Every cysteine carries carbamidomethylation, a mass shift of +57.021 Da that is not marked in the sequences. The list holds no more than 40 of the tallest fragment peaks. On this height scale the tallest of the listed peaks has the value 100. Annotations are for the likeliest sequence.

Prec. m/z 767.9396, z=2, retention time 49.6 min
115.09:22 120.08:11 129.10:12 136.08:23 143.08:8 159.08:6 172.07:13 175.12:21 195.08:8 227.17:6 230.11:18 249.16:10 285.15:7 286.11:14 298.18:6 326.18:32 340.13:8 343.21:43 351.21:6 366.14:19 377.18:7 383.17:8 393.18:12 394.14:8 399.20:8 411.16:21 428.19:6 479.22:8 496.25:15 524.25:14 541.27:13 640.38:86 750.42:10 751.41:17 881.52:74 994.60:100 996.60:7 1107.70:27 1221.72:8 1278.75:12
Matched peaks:
175.12  y1
343.21  y3
640.38  y6
881.52  y8
994.60  y9
1107.70  y10
1221.72  y11
1278.75  y12
143.08  b2
428.19  b5
541.27  b6
326.18  y3-NH3
751.41  y7-NH3
411.16  b5-NH3
524.25  b6-NH3
115.09  a2
172.07  internal NG
227.17  internal IL
285.15  internal GNI
286.11  internal NGN
298.18  internal PSI
399.20  internal NGNI
Candidate peptides:
* AANGNILIQPSIPAR, 0.99
Elemental formula: C67H115N21O20
Bonds covered: 9 of 14
Measured neutral mass: 1533.865 Da
Order not fixed by the main ion series: I8-Q9, P10-I12, P13-A14

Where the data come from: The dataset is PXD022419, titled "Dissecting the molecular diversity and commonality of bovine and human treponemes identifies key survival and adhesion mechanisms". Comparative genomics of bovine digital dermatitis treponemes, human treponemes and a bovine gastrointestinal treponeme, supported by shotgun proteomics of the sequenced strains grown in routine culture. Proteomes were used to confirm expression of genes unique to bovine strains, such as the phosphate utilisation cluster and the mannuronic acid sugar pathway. The sample: material: cell pellet. Cleaved with trypsin. Instrument: Q Exactive.